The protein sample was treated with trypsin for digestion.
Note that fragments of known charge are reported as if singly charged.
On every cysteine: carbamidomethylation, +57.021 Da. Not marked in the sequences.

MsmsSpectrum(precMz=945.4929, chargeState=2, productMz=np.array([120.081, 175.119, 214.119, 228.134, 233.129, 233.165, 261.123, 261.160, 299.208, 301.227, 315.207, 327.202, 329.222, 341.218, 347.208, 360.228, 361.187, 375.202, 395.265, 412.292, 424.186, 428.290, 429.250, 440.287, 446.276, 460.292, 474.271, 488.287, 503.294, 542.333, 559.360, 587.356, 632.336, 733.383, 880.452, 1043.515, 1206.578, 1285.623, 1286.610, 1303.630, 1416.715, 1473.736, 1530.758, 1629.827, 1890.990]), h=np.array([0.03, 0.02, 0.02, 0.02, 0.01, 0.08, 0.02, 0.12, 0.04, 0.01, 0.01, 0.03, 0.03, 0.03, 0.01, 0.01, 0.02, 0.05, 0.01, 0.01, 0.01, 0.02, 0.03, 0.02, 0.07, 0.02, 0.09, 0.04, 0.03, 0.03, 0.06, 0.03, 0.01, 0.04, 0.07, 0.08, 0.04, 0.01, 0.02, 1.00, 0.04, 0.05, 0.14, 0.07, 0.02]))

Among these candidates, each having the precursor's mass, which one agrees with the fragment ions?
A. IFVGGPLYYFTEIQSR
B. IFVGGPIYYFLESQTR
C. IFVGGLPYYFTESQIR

C: IFVGGLPYYFTESQIR.

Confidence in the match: high
Ion assignments: 120.081 is imm(F); 175.119 is y1; 214.119 is int(VGG); 228.134 is int(GGL); 233.129 is int(PY-CO); 233.165 is a2; 261.123 is int(PY); 261.160 is b2; 327.202 is int(VGGL); 360.228 is b3; 361.187 is int(FVGG); 424.186 is int(PYY); 446.276 is a5; 474.271 is b5; 503.294 is y4; 559.360 is a6; 587.356 is b6; 632.336 is y5; 733.383 is y6; 880.452 is y7; 1043.515 is y8; 1206.578 is y9; 1285.623 is y10-H2O; 1286.610 is y10-NH3; 1303.630 is y10; 1416.715 is y11; 1473.736 is y12; 1530.758 is y13; 1629.827 is y14